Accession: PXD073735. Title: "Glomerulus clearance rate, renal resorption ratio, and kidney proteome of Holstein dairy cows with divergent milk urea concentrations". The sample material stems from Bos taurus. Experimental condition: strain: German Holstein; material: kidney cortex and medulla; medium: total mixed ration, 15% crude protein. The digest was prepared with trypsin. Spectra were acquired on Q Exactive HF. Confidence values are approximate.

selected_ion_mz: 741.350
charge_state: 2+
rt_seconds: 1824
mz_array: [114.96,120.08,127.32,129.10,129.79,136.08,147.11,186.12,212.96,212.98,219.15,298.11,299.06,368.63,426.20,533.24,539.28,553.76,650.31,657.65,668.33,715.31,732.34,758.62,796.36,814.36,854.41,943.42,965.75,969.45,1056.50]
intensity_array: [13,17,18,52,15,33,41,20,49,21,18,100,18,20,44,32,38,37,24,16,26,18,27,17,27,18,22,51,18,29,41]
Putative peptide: VFEHDSVELKC[Trioxidation]K
Estimated probability: 90%
Close rivals: none
Modified residues: trioxidation on C11
Elemental formula: C63H100N16O23S
Theoretical neutral mass: 1480.6868 Da
Matched intensity: 66%
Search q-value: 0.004
Protein match: S-formylglutathione hydrolase (ESD, Q08E20)
Taxon: Bos taurus
Observed mass: 1480.685 Da
Order taken from the database: V1-E3, D5-S6
Fragment ions:
mz,ion
298.11,y_2+
129.10,y_1-H2O+
943.42,b_8+
426.20,y_3+
1056.50,b_9+
147.11,y_1+
539.28,y_4+
553.76,y_9++
969.45,y_8+
796.36,b_7-H2O+
732.34,p-H2O++
668.33,y_5+
650.31,y_5-H2O+
219.15,a_2+
814.36,b_7+
715.31,b_6+
120.08,immonium F